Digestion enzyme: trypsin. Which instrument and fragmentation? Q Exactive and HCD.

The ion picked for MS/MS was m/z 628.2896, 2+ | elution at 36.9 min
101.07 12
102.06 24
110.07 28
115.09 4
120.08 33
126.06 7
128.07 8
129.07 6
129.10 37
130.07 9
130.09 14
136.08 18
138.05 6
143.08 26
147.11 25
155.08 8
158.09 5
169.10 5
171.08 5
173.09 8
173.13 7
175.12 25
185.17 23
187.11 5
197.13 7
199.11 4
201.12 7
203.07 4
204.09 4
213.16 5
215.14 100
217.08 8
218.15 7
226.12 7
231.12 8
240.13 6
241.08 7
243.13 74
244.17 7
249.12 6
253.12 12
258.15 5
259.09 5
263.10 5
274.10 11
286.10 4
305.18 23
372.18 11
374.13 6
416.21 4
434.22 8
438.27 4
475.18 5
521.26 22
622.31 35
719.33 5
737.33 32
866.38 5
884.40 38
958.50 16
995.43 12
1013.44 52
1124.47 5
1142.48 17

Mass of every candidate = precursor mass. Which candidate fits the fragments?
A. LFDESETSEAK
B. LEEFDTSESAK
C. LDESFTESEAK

(B)
Matches among the b and y ions: 5 for A, 12 for B and 4 for C.

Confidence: 99%
Peak identities: 215.14: a2, 243.13: b2, 1013.44: y9, 884.40: y8, 129.10: y1-H2O, 622.31: y6, 120.08: immonium F, 737.33: y7, 147.11: y1, 102.06: immonium E, 305.18: y3, 521.26: y5, 1142.48: y10, 130.09: y1-NH3, 995.43: y9-H2O, 372.18: b3, 217.08: internal DT, 434.22: y4, 218.15: y2, 241.08: internal EE-H2O, 201.12: y2-NH3, 263.10: internal FD, 259.09: internal EE, 1124.47: y10-H2O, 719.33: y7-H2O, 866.38: y8-H2O, 416.21: y4-H2O